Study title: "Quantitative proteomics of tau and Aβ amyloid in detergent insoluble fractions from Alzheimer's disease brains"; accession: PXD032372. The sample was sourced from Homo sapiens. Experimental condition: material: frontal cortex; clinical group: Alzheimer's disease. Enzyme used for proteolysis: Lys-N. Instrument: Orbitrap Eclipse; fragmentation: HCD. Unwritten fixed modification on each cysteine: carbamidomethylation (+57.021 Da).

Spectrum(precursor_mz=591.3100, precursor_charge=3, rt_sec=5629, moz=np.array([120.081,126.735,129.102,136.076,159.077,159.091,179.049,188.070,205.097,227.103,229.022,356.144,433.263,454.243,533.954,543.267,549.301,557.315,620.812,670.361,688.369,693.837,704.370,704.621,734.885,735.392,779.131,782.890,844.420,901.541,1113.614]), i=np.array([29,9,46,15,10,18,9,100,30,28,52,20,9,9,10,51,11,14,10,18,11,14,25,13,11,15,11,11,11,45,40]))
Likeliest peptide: KFARVWIPDPEEVW, 90%
Chemical formula: C86H122N20O21
Mass error: -0.7 ppm
Matched intensity: 34%
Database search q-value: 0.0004
Source protein: Unconventional myosin-Va (MYO5A, Q9Y4I1)
Protein's organism: Homo sapiens
Peak annotations: 205.097 is y1, 901.541 is b7, 1113.614 is b9, 557.315 is b9^2, 670.361 is b11^2, 734.885 is b12^2, 356.144 is internal PEE, 120.081 is imm F, 159.091 is imm W, 735.392 is b12^2 M+1